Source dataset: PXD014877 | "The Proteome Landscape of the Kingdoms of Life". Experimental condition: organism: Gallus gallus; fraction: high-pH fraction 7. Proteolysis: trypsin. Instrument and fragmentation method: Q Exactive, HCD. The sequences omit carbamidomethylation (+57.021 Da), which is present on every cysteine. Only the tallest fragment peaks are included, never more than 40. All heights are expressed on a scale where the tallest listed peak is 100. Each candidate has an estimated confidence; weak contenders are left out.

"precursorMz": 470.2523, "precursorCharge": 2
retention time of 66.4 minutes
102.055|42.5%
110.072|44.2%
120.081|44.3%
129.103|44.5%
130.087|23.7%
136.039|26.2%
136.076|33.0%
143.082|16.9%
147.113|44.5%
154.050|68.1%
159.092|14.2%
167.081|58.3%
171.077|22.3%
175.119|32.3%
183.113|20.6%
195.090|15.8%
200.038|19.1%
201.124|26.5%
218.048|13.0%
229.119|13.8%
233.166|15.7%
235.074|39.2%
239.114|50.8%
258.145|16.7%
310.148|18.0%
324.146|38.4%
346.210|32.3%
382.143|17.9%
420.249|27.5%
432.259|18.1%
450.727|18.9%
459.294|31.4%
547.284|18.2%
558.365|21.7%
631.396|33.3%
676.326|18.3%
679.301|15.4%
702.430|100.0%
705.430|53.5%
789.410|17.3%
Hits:
* SM(+15.99)FVIAQK (secure, 99%)
Chemical formula: C42H70N10O12S
Theoretical neutral mass: 938.4895 Da
Precursor mass error: +0.5 ppm
Share of listed intensity explained: 32%
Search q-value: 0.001
Protein match: U3 small nucleolar RNA-associated protein 11 (UTP11, E1BU24)
Protein's organism: Gallus gallus
Neutral mass: 938.490 Da
Order taken from the database: S1-M2, A6-Q7
Identified fragments:
ion	m/z
y(1)	147.113
y(3)	346.210
y(4)	459.294
y(5)	558.365
y(6)	705.430
b(2)	235.074
b(3)	382.143
y(1)-H2O	129.103
y(1)-NH3	130.087
y(2)-NH3	258.145
b(2)-CH4SO	171.077
Imm-F	120.081